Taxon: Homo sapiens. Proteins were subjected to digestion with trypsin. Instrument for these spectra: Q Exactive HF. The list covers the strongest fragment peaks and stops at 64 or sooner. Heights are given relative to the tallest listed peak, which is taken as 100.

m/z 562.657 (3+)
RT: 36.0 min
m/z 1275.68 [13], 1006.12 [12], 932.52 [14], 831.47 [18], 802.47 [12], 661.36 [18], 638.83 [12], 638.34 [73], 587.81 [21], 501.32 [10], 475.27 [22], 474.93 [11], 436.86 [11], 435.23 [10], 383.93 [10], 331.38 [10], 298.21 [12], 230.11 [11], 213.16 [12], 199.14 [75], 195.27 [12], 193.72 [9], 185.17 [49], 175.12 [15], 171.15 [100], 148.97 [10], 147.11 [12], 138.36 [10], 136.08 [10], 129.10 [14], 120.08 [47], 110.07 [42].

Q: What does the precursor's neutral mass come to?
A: The m/z less the proton mass (1.00728), all multiplied by 3, is 1684.949 Da.

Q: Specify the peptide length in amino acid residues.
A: Peptide length = 17 residues.

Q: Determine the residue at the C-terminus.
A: R, arginine.

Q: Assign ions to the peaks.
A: y1 +R 175.12 | y6 661.36 | y8 +GI 831.47 | y9 +T 932.52 | y12(2+) +GAN 587.81 | y13 +T 1275.68 | y13(2+) 638.34 | b2 +VV 199.14 | b3 +V 298.21 | y4-17(2+) 230.11 | a2 171.15 | internal VI-28 185.17 | internal VI 213.16

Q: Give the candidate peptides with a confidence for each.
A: VVVITGANTGIGKETAR
P(correct): 99%

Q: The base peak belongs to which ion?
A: The ion a2 accounts for m/z 171.15: the first 2 residues (VV), charge 1+, minus CO.

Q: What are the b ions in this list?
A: b2 and b3.

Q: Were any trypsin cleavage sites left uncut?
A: Yes, 1; the enzyme did not cut after K13.